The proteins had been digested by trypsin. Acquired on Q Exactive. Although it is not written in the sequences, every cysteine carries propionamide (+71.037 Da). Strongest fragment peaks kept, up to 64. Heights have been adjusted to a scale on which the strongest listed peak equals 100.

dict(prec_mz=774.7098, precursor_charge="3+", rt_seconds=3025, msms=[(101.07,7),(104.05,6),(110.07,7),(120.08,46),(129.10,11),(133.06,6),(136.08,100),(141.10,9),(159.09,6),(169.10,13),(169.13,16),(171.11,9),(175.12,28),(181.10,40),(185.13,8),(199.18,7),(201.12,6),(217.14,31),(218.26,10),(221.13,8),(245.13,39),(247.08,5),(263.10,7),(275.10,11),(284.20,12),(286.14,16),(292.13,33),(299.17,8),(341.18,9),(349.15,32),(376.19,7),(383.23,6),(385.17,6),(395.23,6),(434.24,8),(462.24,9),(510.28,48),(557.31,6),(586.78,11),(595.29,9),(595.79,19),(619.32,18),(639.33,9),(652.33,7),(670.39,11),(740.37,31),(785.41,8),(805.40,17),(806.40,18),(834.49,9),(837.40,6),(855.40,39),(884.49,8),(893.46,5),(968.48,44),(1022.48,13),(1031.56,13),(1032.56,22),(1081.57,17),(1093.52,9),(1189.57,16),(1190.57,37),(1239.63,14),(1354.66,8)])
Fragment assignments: 101.07 is Q immonium, 104.05 is M immonium, 110.07 is H immonium, 120.08 is F immonium, 136.08 is Y immonium, 171.11 is int(GL), 175.12 is y_1, 247.08 is int(DM), 263.10 is int(FD), 275.10 is b_2-NH3, 284.20 is int(GLI), 292.13 is b_2, 299.17 is int(QGL), 349.15 is b_3, 376.19 is int(IFD), 434.24 is a_4, 462.24 is b_4, 510.28 is y_4, 557.31 is b_5-H2O, 639.33 is y_5, 740.37 is y_6, 855.40 is y_7, 968.48 is y_8, 1081.57 is y_9, 1239.63 is y_11, 1354.66 is y_12
Top candidate: YQGLIFDMDGTILDTEPTHR [0.99]
Mods: none
Formula: C102H156N26O34S
Theoretical neutral mass: 2321.0998 Da
Share of listed intensity explained: 52%
Bonds covered: 12 of 19
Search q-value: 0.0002
Precursor neutral mass: 2321.108 Da
Order not fixed by the main ion series: Y1-Q2, I5-M8, G10-T11, P17-H19